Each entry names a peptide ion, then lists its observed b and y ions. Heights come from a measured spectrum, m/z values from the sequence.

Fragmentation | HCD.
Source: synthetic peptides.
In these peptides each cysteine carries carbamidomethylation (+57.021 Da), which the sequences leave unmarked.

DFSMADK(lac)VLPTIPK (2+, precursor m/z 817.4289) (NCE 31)
147.113 9 y1
244.166 100 y2
263.103 22 b2
350.135 24 b3
357.250 6 y3
481.175 5 b4
484.313 1 y8++
552.212 5 b5
555.350 66 y5
639.308 1 b11++
667.239 6 b6
668.434 28 y6
744.376 1 b13++
767.503 12 y7
867.355 7 b7
966.424 4 b8
967.619 8 y8
1079.508 2 b9
1082.646 14 y9
1153.683 14 y10
1277.608 1 b11
1284.723 2 y11
1371.755 5 y12
1390.692 1 b12
1518.824 1 y13

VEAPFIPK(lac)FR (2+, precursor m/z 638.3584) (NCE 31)
175.119 11 y1
229.118 66 b2
300.155 11 b3
322.187 3 y2
366.724 1 y5++
440.258 1 y6++
488.784 12 y7++
522.303 1 y3
524.303 4 y8++
544.277 2 b5
588.824 1 y9++
619.356 100 y4
657.361 2 b6
732.440 21 y5
754.413 1 b7
879.509 37 y6
954.529 1 b8
976.561 44 y7
1047.599 15 y8
1101.598 1 b9
1176.641 2 y9

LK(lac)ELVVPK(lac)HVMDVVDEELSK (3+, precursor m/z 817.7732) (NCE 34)
147.113 23 y1
234.145 38 y2
314.207 100 b2
347.229 25 y3
443.250 96 b3
476.271 7 y4
556.334 16 b4
605.314 15 y5
655.403 11 b5
700.840 15 y12++
720.341 14 y6
754.471 7 b6
800.898 7 y13++
819.409 12 y7
849.424 100 y14++
898.959 21 y15++
918.478 20 y8
1033.505 27 y9
1069.556 16 y18++
1164.545 44 y10
1263.614 35 y11
1400.673 29 y12
1600.789 5 y13
1697.841 47 y14

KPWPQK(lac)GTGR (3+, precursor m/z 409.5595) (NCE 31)
175.119 70 y1
195.608 1 y4++
226.155 36 b2
232.140 13 y2
295.666 2 y5++
333.188 10 y3
390.210 100 y4
408.222 24 y7++
412.234 39 b3
419.235 5 b6++
501.262 15 y8++
509.287 14 b4
590.326 42 y5
637.346 18 b5
718.384 8 y6
815.437 2 y7
837.462 1 b6
894.483 1 b7

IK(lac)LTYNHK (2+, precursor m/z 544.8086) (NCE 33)
147.113 8 y1
284.172 21 y2
314.207 54 b2
398.215 16 y3
427.292 6 b3
488.267 21 y7++
528.339 3 b4
561.278 15 y4
662.326 47 y5
775.410 100 y6
942.504 2 b7
975.526 36 y7

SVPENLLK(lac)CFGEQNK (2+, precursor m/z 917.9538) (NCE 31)
147.113 96 y1
187.108 59 b2
261.156 70 y2
284.160 41 b3
389.214 15 y3
413.203 47 b4
518.257 38 y4
541.750 17 y8++
575.278 100 y5
640.330 27 b6
722.347 62 y6
787.880 6 b13++
844.901 34 b14++
953.530 1 b8
1260.629 21 b10
1308.662 4 y10
1317.651 3 b11
1688.795 3 b14